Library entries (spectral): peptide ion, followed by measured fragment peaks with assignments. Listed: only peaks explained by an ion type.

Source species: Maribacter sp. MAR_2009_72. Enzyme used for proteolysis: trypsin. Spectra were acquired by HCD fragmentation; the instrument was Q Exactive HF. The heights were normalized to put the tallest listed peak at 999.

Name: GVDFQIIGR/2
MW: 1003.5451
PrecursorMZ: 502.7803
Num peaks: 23
72.081 303 imm V
84.045 47 imm Q-NH3
86.097 446 imm L/I
88.040 34 imm D
101.071 79 imm Q
120.081 284 imm F
129.102 999 a2
157.097 347 b2
175.119 280 y1
199.180 41 int. II-CO
227.175 34 int. II
232.141 190 y2
235.108 163 int. DF-CO
263.103 55 int. DF
272.124 241 b3
276.135 50 int. FQ
345.225 220 y3
391.161 51 int. DFQ
458.309 401 y4
569.343 74 y5-NH3
586.367 300 y5
733.433 219 y6
848.459 309 y7
Chance of being right: 99%

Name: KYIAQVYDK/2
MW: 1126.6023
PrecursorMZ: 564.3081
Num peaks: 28
84.081 944 imm K-NH3
86.096 72 imm L/I
101.107 79 a1
129.102 999 y1-H2O
130.086 66 y1-NH3
136.075 126 imm Y
147.112 149 y1
200.102 60 int. AQ
249.159 40 int. YI-CO
262.140 114 y2
274.154 30 b2-H2O
275.138 96 b2-NH3
277.152 32 int. YI
292.165 65 b2
299.171 50 int. AQV
313.186 79 int. IAQ
387.237 65 b3-H2O
405.248 57 b3
412.254 44 int. IAQV
425.203 174 y3
524.269 99 y4
555.792 105 parent-NH3²⁺
635.302 46 y5-NH3
652.330 49 y5
703.410 33 b6
723.364 290 y6
836.449 317 y7
999.516 198 y8
Chance of being right: 99%

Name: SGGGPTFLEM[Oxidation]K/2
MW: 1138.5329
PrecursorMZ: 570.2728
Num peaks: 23
84.081 732 imm K-NH3
86.097 490 imm L/I
102.055 168 imm E
117.066 160 a2
120.081 203 imm F
129.102 999 y1-H2O
130.086 404 y1-NH3
145.061 378 b2
147.113 575 y1
171.113 149 int. PT-CO
199.108 147 int. PT
202.082 178 b3
259.103 185 b4
294.147 335 y2
405.176 190 y3-H2O
423.189 144 y3
441.225 418 y7²⁺
472.278 151 y4-CH4SO
536.275 381 y4
683.340 359 y5
784.387 216 y6
817.445 159 y7-CH4SO
881.441 215 y7
Chance of being right: 99%